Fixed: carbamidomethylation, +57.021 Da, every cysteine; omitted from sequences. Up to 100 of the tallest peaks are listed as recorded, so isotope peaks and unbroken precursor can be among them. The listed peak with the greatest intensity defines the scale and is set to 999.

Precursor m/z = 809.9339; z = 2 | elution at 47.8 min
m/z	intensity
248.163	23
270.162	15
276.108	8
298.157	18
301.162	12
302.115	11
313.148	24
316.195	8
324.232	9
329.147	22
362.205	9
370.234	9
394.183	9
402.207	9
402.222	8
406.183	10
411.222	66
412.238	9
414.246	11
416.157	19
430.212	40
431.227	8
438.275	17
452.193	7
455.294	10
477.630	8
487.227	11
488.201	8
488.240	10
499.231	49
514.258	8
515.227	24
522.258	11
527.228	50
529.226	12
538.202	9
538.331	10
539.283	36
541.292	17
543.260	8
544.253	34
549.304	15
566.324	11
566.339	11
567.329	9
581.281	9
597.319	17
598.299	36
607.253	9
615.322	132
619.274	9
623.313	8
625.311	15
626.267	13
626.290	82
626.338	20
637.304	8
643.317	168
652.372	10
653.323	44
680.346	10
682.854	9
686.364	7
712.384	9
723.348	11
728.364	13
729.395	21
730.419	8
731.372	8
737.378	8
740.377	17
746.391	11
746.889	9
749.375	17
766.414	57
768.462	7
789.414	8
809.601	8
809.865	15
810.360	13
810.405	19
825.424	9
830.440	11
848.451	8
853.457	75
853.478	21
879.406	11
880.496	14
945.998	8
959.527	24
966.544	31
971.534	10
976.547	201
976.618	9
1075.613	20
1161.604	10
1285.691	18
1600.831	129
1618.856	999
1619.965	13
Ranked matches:
- KWDNVPILNQYTK [0.99]
Calculated mass: 1617.8515 Da | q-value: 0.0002
Peak identities: 248.163 y2 | 411.222 y3 | 539.283 y4 | 653.323 y5 | 766.414 y6 | 976.547 y8 | 1075.613 y9 | 430.212 b3 | 544.253 b4 | 643.317 b5 | 740.377 b6 | 853.457 b7 | 966.544 b8 | 686.364 b11^2 | 522.258 y4-NH3 | 749.375 y6-NH3 | 959.527 y8-NH3 | 737.378 y12-NH3^2 | 298.157 b2-NH3 | 527.228 b4-NH3 | 625.311 b5-H2O | 626.290 b5-NH3 | 723.348 b6-NH3 | 728.364 b12-NH3^2 | 402.207 a3 | 615.322 a5 | 1618.856 prec | 329.147 int. DNV | 416.157 int. WDN | 515.227 int. WDNV | 729.395 int. PILNQY

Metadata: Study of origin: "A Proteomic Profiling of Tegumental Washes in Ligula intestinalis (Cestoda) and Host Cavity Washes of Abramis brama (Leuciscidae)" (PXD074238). The sample: extract: PBS wash with protease inhibitors. Enzyme: trypsin. Instrument = timsTOF Pro.